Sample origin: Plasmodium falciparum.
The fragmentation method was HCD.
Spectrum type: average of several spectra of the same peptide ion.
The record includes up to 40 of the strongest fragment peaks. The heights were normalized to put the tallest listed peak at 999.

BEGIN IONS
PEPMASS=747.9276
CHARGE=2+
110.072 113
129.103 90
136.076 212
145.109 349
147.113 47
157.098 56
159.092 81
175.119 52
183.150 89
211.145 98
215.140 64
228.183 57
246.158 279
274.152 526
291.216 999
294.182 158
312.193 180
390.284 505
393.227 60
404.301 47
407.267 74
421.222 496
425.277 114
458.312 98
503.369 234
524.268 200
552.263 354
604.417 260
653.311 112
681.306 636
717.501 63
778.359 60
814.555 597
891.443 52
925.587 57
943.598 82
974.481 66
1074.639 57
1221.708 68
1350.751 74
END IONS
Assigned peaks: 291.22: y1; 390.28: y2; 503.37: y3; 604.42: y4; 717.50: y5; 814.56: y6; 943.60: y7; 1074.64: y8; 1221.71: y9; 274.15: b1; 421.22: b2; 552.26: b3; 681.31: b4; 778.36: b5; 891.44: b6; 925.59: y7-H2O; 974.48: b7-H2O; 246.16: a1; 393.23: a2; 524.27: a3; 653.31: a4; 183.15: internal PL-CO; 211.15: internal PL; 215.14: internal LT; 294.18: internal PLT-H2O; 312.19: internal PLT; 425.28: internal PLTL; 145.11: cleaved tag
Peptide matches: {"[+144.1021]-EFMEPLTLVK[+144.1021]": "99%"}
Molecular formula: C64[13C]6H115N13[15N]2O18S; Theoretical neutral mass: 1493.8407 Da; Matched intensity: 87%